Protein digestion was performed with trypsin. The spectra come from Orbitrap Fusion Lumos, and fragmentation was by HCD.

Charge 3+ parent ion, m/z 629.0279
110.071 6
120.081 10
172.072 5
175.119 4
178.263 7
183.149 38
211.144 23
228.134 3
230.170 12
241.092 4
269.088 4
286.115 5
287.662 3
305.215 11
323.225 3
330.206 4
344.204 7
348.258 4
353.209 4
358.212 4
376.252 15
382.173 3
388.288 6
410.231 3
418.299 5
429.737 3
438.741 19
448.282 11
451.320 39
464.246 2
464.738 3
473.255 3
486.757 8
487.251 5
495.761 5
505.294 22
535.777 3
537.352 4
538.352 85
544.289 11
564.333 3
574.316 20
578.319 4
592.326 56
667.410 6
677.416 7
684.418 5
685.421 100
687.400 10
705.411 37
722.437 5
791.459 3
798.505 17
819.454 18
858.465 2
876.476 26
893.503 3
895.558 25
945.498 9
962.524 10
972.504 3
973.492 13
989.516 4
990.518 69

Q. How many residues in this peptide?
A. Number of residues: 12.

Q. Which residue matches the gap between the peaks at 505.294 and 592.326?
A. The gap equals 87.032 and corresponds to serine (S), which has a residue mass of 87.032.

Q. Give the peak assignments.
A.
120.081 imm(F)
172.072 internal NG
183.149 internal PL-CO
211.144 internal PL
228.134 internal LN
286.115 internal NGN
305.215 whole tag
348.258 a1
358.212 internal PLF
376.252 b1
448.282 y5²⁺
451.320 y1
505.294 b2
538.352 y2
564.333 a3
574.316 b3-H2O
592.326 b3
667.410 y3-H2O
677.416 a4
685.421 y3
687.400 b4-H2O
705.411 b4
791.459 a5
798.505 y4
819.454 b5
858.465 b6-H2O
876.476 b6
895.558 y5
962.524 a7
972.504 b7-H2O
973.492 b7-NH3
990.518 b7

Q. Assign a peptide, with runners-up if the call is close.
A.
* [TMTpro]-AESLNGNPLFSK[TMTpro] - confident, 99%

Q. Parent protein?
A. Ferrochelatase, mitochondrial (Fech, P22315), residues 367 to 378.

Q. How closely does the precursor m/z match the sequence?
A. The calculated m/z equals 629.0273; accordingly, the error equals +0.9 ppm.

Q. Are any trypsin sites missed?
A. No, none.